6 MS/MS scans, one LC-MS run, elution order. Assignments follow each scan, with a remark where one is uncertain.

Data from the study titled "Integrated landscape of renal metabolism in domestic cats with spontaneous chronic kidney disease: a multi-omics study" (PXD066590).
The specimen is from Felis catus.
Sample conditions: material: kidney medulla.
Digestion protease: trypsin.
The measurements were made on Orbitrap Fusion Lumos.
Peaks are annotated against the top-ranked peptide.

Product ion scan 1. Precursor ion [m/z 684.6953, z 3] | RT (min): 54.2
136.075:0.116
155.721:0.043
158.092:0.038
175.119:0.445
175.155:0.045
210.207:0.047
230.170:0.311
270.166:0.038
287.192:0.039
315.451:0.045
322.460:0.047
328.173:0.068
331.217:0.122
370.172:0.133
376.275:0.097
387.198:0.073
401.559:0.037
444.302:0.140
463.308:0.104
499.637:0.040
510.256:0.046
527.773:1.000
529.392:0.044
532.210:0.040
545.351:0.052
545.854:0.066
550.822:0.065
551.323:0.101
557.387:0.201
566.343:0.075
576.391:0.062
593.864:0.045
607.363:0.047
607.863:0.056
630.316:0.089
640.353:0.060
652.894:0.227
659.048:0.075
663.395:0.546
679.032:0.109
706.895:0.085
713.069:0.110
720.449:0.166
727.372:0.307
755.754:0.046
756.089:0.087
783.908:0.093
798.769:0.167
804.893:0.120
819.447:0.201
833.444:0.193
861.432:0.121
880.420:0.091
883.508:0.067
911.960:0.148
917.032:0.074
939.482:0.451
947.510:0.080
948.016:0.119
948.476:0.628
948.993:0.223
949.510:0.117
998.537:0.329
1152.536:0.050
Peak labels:
* 939.482 = b(15)^2
* 175.119 = y(1)
* 230.170 = tag ion
* 727.372 = y(7)
* 557.387 = b(3)
* 833.444 = b(13)^2
* 720.449 = b(4)
* 444.302 = b(2)
* 370.172 = y(3)-17
* 331.217 = b(1)
* 861.432 = y(15)^2
* 804.893 = y(14)^2
* 136.075 = imm Y
* 783.908 = b(12)^2
* 630.316 = y(6)
* 387.198 = y(3)
* 529.392 = a(3)
* 158.092 = y(1)-17
Candidate: [TMT6plex]-TIIYGN[Deamidated]NYRPSGVPDR
Estimated probability: 60%
Lower-ranked matches: [TMT6plex]-TIIYGNN[Deamidated]YRPSGVPDR [30%]
Same sequence; the site is what is uncertain.
Organism: Felis catus
Precursor neutral mass: 2051.064 Da

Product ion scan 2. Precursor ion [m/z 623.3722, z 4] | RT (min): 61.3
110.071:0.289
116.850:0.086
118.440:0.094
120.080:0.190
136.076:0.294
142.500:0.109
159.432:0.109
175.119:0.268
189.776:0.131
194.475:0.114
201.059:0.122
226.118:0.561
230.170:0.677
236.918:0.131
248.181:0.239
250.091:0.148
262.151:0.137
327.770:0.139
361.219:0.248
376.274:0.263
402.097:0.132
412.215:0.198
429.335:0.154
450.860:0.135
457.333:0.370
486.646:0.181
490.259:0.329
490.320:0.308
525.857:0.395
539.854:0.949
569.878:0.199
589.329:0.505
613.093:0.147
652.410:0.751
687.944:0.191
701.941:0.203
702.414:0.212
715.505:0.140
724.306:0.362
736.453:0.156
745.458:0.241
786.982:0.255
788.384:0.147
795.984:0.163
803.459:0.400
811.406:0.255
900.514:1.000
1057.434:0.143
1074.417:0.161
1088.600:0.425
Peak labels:
* 900.514 = y(8)
* 539.854 = b(5)^2
* 652.410 = b(7)^2
* 230.170 = tag ion
* 226.118 = internal PQ
* 589.329 = y(5)
* 1088.600 = y(10)
* 803.459 = y(7)
* 457.333 = internal K[TMT6plex]V
* 490.259 = y(4)
* 490.320 = b(4)^2
* 136.076 = imm Y
* 175.119 = y(1)
* 786.982 = b(10)-18^2
* 361.219 = y(3)
* 745.458 = b(9)^2
* 702.414 = y(6)
* 701.941 = b(8)^2
* 412.215 = internal PQVS
* 795.984 = b(10)^2
* 736.453 = b(9)-18^2
* 429.335 = internal K[TMT6plex]V-28
* 262.151 = y(2)
Candidate: YTK[TMT6plex]K[TMT6plex]VPQVSTPTLVEVSR
Estimated probability: 99%
Lower-ranked matches: none
PTMs: a TMT 6/10/11-plex tag on K3 and a TMT 6/10/11-plex tag on K4
Chemical formula: C107[13C]8H194N26[15N]2O32
Precursor neutral mass: 2489.460 Da
Order not fixed by the main ion series: Y1-K4, P6-Q7

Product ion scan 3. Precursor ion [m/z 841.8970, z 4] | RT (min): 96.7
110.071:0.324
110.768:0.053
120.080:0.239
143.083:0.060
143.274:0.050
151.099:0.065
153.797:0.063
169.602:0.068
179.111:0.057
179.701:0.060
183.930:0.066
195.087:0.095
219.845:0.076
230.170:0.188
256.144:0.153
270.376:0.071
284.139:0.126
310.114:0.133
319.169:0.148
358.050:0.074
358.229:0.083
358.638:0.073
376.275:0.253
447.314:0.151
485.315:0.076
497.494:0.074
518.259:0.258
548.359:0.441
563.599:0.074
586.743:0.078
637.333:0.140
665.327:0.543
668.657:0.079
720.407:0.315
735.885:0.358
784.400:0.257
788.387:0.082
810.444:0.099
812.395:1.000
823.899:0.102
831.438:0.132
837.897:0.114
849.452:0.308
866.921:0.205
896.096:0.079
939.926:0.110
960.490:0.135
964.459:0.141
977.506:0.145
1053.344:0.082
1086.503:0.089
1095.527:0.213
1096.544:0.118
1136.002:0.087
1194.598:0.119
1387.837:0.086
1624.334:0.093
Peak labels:
* 812.395 = b(4)
* 665.327 = b(3)
* 548.359 = y(3)
* 110.071 = imm H
* 720.407 = y(5)
* 849.452 = y(6)
* 518.259 = b(2)
* 784.400 = a(4)
* 376.275 = y(1)
* 120.080 = imm F
* 1095.527 = b(6)
* 866.921 = y(15)^2
* 230.170 = tag ion
* 256.144 = internal PW-28
* 447.314 = y(2)
* 977.506 = y(7)
* 637.333 = a(3)
* 960.490 = y(7)-17
* 310.114 = internal N[Deamidated]GH
* 831.438 = y(6)-18
* 284.139 = internal PW
* 1194.598 = b(7)
* 195.087 = internal GH
* 358.229 = b(1)
Candidate: [TMT6plex]-QC[Carbamidomethyl]FFPWVEN[Deamidated]GHSASSGQTHQEGDTAK[TMT6plex]
Estimated probability: 90%
Lower-ranked matches: [TMT6plex]-QC[Carbamidomethyl]FFPWVENGHSASSGQ[Deamidated]THQEGDTAK[TMT6plex] [5%]
Same sequence; the site is what is uncertain.
PTMs: a TMT 6/10/11-plex tag on the N-terminus, carbamidomethylation on C2, deamidation on N9 and a TMT 6/10/11-plex tag on K26
Chemical formula: C140[13C]8H216N38[15N]2O48S
Organism: Felis catus
Precursor neutral mass: 3363.559 Da
Order not fixed by the main ion series: P5-W6, E8-H11, S12-H19, G22-D23

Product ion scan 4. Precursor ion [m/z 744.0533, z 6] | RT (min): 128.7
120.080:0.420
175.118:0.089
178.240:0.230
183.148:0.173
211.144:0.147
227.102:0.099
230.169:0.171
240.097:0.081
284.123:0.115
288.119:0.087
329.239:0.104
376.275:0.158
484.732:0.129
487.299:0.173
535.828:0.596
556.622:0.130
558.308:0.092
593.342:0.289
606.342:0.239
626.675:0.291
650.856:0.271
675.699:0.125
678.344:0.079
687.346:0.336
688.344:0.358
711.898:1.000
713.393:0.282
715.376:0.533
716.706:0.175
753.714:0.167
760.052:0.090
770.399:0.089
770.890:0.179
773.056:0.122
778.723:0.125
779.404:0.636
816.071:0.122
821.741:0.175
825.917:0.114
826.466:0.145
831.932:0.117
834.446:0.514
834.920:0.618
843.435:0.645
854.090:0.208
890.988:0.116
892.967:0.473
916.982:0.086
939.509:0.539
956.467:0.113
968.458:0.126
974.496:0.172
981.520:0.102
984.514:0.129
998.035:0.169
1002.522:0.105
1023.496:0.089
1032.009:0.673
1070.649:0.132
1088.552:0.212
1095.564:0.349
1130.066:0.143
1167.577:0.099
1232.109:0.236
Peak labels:
* 1032.009 = b(16)^2
* 843.435 = y(13)^2
* 779.404 = y(12)^2
* 834.920 = y(13)-17^2
* 535.828 = y(8)^2
* 715.376 = y(11)^2
* 834.446 = b(5)
* 892.967 = y(14)^2
* 120.080 = imm F
* 688.344 = b(16)^3
* 1095.564 = b(7)
* 593.342 = y(9)^2
* 713.393 = y(7)
* 650.856 = y(10)^2
* 606.342 = b(3)
* 1232.109 = b(20)^2
* 1088.552 = b(17)^2
* 854.090 = b(21)^3
* 770.890 = y(12)-17^2
* 821.741 = b(20)^3
* 183.148 = internal PL-28
* 487.299 = y(5)
* 974.496 = b(15)^2
* 230.169 = tag ion
* 998.035 = y(16)^2
* 211.144 = internal PL
* 1130.066 = b(18)-18^2
* 1070.649 = y(8)
* 778.723 = b(19)^3
* 831.932 = b(12)^2
* 284.123 = internal GEP
* 329.239 = b(1)
* 981.520 = b(6)
* 1167.577 = b(19)^2
* 227.102 = internal EP
* 1023.496 = b(16)-17^2
* 175.118 = y(1)
* 770.399 = y(12)-18^2
* 288.119 = internal TGE
* 916.982 = b(14)^2
Candidate: [TMT6plex]-VYNLDFNPPHVHGIDDITGEPLVQQEDDK[TMT6plex]PEAVAAR picked at isotope +2
Estimated probability: 99%
Lower-ranked matches: none
PTMs: a TMT 6/10/11-plex tag on the N-terminus and a TMT 6/10/11-plex tag on K29
Chemical formula: C192[13C]8H308N50[15N]2O63
Organism: Felis catus
Precursor neutral mass: 4458.276 Da (M+2 peak)
Order not fixed by the main ion series: Y2-N3, L4-D5, P8-H12, G13-I14, T18-G19, P30-E31, A32-A35

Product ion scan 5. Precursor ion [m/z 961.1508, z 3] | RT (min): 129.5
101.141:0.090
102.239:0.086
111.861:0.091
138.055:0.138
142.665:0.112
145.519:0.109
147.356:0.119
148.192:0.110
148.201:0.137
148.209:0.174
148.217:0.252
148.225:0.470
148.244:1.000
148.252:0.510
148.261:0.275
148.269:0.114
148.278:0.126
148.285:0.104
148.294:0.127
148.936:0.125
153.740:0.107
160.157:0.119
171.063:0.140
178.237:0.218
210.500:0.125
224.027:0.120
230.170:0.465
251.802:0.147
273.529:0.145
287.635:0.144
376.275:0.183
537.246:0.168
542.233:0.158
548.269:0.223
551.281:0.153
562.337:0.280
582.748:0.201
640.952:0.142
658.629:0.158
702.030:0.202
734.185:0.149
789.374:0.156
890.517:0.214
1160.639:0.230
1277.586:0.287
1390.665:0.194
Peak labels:
* 230.170 = tag ion
* 1277.586 = b(10)
* 562.337 = y(3)
* 1160.639 = y(9)
* 548.269 = b(3)
* 890.517 = y(6)
* 1390.665 = b(11)
* 376.275 = y(1)
* 789.374 = b(6)
Candidate: [TMT6plex]-SC[Carbamidomethyl]APSGSQC[Carbamidomethyl]LISGWGNVQSLGEK[TMT6plex] picked at isotope +1
Estimated probability: 90%
Lower-ranked matches: none
PTMs: a TMT 6/10/11-plex tag on the N-terminus, carbamidomethylation on C2, carbamidomethylation on C9 and a TMT 6/10/11-plex tag on K23
Chemical formula: C116[13C]8H200N32[15N]2O40S2
Organism: Felis catus
Precursor neutral mass: 2880.431 Da (M+1 peak)
Order not fixed by the main ion series: S1-A3, P4-G6, S7-L10, S12-W14, G15-V17, Q18-L20, G21-E22

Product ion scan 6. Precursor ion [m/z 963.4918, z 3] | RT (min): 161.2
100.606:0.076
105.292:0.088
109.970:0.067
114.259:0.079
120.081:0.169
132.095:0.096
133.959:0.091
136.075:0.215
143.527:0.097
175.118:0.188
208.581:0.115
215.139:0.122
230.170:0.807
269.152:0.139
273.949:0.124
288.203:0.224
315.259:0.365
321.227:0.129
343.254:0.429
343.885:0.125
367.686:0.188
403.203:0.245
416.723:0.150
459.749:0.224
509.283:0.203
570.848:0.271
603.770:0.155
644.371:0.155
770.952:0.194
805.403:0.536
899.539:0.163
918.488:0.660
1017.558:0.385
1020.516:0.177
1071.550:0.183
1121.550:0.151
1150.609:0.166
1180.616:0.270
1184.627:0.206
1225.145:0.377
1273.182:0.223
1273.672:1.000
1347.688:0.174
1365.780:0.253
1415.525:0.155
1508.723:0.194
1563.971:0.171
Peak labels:
* 230.170 = tag ion
* 918.488 = b(7)
* 805.403 = b(6)
* 1017.558 = b(8)
* 1180.616 = b(9)
* 288.203 = y(2)
* 136.075 = imm Y
* 1508.723 = y(13)
* 175.118 = y(1)
* 1020.516 = y(8)
* 120.081 = imm F
* 644.371 = y(5)
* 1121.550 = y(9)
Candidate: [TMT6plex]-N[Deamidated]GQGFALVYSITAQSTFNDLQDLR
Estimated probability: 75%
Lower-ranked matches: none
Precursor neutral mass: 2887.454 Da